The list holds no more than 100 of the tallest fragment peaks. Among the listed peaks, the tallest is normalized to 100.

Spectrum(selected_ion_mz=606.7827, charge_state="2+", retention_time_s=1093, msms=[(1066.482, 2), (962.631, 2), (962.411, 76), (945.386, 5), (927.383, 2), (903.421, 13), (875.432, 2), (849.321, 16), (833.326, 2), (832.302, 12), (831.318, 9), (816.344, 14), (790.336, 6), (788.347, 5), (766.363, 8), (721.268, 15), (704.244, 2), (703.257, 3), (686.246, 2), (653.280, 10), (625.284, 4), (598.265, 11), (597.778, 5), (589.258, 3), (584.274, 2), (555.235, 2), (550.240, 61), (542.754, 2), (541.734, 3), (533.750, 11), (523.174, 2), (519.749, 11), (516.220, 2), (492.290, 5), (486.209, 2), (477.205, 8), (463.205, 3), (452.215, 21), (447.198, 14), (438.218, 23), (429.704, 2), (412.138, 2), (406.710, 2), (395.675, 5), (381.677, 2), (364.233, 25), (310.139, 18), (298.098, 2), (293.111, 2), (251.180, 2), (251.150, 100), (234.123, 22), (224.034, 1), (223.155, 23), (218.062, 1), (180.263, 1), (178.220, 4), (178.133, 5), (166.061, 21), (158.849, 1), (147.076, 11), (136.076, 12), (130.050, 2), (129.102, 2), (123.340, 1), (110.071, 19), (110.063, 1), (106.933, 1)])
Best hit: LHLQNC(cam)HYQ
Probability: 99%
Mods: carbamidomethylation on C6
Formula: C52H77N17O15S
Calculated mass: 1211.5506 Da
Matched intensity: 72%
Backbone bonds with an ion: 7 of 8
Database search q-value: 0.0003
Specificity: one end was not made by the enzyme
Residues the ladder does not order: N5-C6
Peak labels: y1 147.076, y2 310.139, y3 447.198, y5 721.268, y6 849.321, y7 962.411, y8++ 550.240, b2 251.150, b3 364.233, b4 492.290, b6 766.363, b7 903.421, b7++ 452.215, b8 1066.482, b8++ 533.750, y1-NH3 130.050, y2-NH3 293.111, y5-NH3 704.244, y6-NH3 832.302, y7-NH3 945.386, a2 223.155, a7 875.432, prec-H2O++ 597.778, prec-NH3++ 598.265, internal-C(cam)H 298.098, internal-NC(cam)H 412.138, internal-LQNC(cam) 516.220, H immonium 110.071, Y immonium 136.076

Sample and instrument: Recorded for this sample: run type: standard; material: synthetic tryptic peptide pool. MS2 spectra: HCD, acquired on Orbitrap Fusion ETD. Source: synthetic peptides.